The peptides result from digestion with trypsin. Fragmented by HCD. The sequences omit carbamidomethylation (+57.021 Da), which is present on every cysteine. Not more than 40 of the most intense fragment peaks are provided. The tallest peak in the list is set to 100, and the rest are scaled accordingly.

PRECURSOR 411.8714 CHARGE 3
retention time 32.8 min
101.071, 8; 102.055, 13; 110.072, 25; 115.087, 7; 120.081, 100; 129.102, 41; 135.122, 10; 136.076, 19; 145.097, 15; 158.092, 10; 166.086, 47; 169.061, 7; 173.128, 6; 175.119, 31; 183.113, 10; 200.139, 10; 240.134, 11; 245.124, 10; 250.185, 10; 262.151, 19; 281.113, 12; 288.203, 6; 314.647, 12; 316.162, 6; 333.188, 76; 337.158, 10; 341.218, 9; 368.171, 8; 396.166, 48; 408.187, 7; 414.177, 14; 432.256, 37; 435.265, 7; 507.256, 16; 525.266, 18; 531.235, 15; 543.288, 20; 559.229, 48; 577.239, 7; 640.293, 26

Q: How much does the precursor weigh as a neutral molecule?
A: From (m/z − 1.00728) × 3 we get 1232.592 Da.

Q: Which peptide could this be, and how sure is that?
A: EFHYPQVASR
Certainty: very strong, 99%

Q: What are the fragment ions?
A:
y1 175.119
y2 262.151
y3 333.188
y4 432.256
b3 414.177
b4 577.239
y1-NH3 158.092
y2-NH3 245.124
y3-NH3 316.162
y5-NH3 543.288
b3-H2O 396.166
b4-H2O 559.229
a1 102.055
imm(Q) 101.071
imm(H) 110.072
imm(F) 120.081
imm(Y) 136.076

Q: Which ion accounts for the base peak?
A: The m/z 120.081 peak is imm(F), meaning the immonium ion of phenylalanine.

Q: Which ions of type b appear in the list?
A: b3 and b4.

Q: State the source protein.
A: Matrix extracellular phosphoglycoprotein (Mepe, Q8K4L6), residues 305 to 314.